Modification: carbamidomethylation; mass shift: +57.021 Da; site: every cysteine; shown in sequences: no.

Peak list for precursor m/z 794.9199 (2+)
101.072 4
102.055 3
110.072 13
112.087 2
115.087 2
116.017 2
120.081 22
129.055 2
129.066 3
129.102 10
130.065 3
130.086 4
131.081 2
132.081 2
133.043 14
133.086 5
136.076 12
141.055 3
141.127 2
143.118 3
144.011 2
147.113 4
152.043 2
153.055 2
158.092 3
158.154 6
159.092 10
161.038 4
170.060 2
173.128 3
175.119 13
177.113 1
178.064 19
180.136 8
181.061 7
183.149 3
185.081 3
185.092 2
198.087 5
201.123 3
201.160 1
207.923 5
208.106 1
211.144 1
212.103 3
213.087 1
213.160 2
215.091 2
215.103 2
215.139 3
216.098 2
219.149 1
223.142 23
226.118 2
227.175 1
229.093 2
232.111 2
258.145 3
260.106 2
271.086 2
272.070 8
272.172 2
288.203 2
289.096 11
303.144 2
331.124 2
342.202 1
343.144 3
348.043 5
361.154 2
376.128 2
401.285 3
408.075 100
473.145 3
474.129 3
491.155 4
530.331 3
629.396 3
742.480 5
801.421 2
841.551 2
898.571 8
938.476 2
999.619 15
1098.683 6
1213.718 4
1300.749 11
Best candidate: CQSDVTGVIVELLR (prob. 0.99)
Mods: only the fixed ones; Calculated mass: 1587.8290 Da; Mass error: -2.4 ppm; Share of listed intensity explained: 28%; Cleavages seen: 12 of 13; Order taken from the database: C1-Q2
Fragment ions:
999.619  y9
133.043  a1
175.119  y1
289.096  b2
1300.749  y12
272.070  b2-NH3
898.571  y8
1098.683  y10
742.480  y6
491.155  b4
1213.718  y11
101.072  imm. Q
530.331  y4
401.285  y3
629.396  y5
258.145  int. VTG
158.092  y1-NH3
474.129  b4-NH3
102.055  imm. E
473.145  b4-H2O
376.128  b3
841.551  y7
271.086  b2-H2O
288.203  y2
331.124  int. QSD
112.087  imm. R-NH3
342.202  int. IVE

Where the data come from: Sample: Rattus norvegicus. Scent marks, urine or clitoral gland extracts diluted in 25 mM ammonium bicarbonate, in-solution trypsin digestion; nanoLC C18 (50 cm) 3-40% acetonitrile gradient, Q Exactive or Q Exactive HF, DDA top-10 HCD, label-free quantification. Experimental condition: method: nanoLC-MS/MS, data-dependent acquisition, label-free. Proteins were cut into peptides with trypsin.